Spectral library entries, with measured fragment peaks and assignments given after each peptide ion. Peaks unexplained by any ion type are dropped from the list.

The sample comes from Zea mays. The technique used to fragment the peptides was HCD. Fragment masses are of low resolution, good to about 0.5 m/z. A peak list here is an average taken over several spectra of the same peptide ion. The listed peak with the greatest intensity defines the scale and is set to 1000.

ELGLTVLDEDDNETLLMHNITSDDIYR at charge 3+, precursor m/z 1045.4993
175.1 = 367 y1
215.2 = 385 a2
300.2 = 286 b3
338.3 = 185 y2
451.3 = 340 y3
566.4 = 222 y4
595.4 = 211 b6-H2O
613.5 = 200 b6
869.5 = 351 y7
870.5 = 229 y7 13C
968.3 = 346 y16 2+
982.6 = 208 y8
1025.7 = 281 y17 2+
1083.4 = 365 y18 2+
1096.7 = 333 y9
1097.7 = 204 y9 13C
1147.9 = 410 y19 2+
1205.4 = 715 y20 2+
1233.7 = 511 y10
1234.7 = 252 y10 13C
1262.0 = 1000 y21 2+
1311.5 = 555 y22 2+
1361.9 = 447 y23 2+
1364.7 = 325 y11
1365.7 = 257 y11 13C
1477.9 = 269 y12
1478.7 = 208 y12 13C
Posterior probability: 99%

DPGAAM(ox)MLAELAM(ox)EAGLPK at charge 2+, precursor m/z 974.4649
129.1 = 378 y1-H2O
185.1 = 296 a2
213.1 = 290 b2
226.2 = 378 y2-H2O
242.1 = 313 a3
244.1 = 1000 y2
270.1 = 621 b3
341.1 = 901 b4
357.1 = 191 y3
412.1 = 491 b5
413.0 = 190 b5 13C
414.2 = 385 y4
468.2 = 173 y5-NH3
485.2 = 224 y5
559.1 = 507 b6
597.3 = 204 y6-NH3
614.3 = 219 y6
672.2 = 183 b7-H2O
690.3 = 438 b7
761.4 = 188 y7
803.1 = 424 b8
804.1 = 217 b8 13C
832.4 = 217 y8
868.5 = 203 y17 2+
874.3 = 351 b9
945.5 = 362 y9
1003.4 = 292 b10
1004.5 = 173 b10 13C
1074.6 = 341 y10
1145.6 = 510 y11
1146.6 = 326 y11 13C
1258.7 = 167 y12
1389.7 = 178 y13
Posterior probability: 98%

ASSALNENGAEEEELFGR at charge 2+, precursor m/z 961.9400
232.2 = 330 y2
317.2 = 366 b4
379.3 = 315 y3
402.3 = 128 a5
492.4 = 324 y4
621.5 = 357 y5
750.5 = 260 y6
879.6 = 729 y7
1008.5 = 602 y8
1009.5 = 222 y8 13C
1079.6 = 237 y9
1080.6 = 93 y9 13C
1136.6 = 691 y10
1137.6 = 360 y10 13C
1233.6 = 240 y11-NH3
1250.6 = 1000 y11
1251.7 = 406 y11 13C
1361.7 = 149 y12-H2O
1379.7 = 459 y12
1380.7 = 237 y12 13C
1476.8 = 194 y13-NH3
1477.8 = 119 y13-NH3 13C
1493.7 = 796 y13
1494.8 = 583 y13 13C
1606.9 = 191 y14
Posterior probability: 99%